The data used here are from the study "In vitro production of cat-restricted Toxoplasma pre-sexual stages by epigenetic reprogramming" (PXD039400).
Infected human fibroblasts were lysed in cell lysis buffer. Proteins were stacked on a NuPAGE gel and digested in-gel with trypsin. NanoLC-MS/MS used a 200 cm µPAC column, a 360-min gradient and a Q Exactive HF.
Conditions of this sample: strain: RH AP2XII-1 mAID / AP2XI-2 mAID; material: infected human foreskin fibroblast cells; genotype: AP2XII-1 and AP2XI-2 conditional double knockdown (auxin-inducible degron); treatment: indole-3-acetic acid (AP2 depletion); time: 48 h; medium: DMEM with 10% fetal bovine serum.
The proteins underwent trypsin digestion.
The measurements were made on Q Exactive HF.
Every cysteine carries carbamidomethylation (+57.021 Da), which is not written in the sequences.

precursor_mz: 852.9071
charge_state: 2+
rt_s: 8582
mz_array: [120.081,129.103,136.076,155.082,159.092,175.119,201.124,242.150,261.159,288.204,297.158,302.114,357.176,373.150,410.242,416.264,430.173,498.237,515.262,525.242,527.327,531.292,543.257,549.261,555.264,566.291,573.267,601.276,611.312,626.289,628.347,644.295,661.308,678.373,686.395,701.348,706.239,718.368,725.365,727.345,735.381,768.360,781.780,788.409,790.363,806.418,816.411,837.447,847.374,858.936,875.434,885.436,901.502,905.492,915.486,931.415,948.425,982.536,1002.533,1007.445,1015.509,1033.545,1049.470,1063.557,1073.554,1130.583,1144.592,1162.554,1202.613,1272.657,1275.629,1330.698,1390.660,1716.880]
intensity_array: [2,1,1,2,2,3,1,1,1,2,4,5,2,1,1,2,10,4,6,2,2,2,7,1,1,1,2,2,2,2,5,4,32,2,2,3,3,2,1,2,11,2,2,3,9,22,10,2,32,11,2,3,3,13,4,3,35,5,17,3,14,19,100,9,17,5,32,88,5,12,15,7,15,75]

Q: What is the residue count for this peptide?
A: 16 residues in total.

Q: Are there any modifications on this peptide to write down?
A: The answer is no.

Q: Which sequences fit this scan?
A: GAWDIITTGEPNMGSR, probability 99%

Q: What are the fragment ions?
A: 175.119 y1 +R | 661.308 y6 | 847.374 y8 +GE | 948.425 y9 +T | 1049.470 y10 +T | 525.242 y10^2+ | 1162.554 y11 +I | 1275.629 y12 +I | 1390.660 y13 +D | 430.173 b4 | 543.257 b5 +I | 573.267 y11-17^2+ | 515.262 a5 | 302.114 internal WD | 373.150 internal AWD | 159.092 imm. W
Looks chimeric with: GPVSSPAGALPEAFQAATSQGTRPQK (3+, m/z 851.77): 155.082 b2 | 686.395 y6 | 837.447 b10 | 1002.533 y9 | 1716.880 y16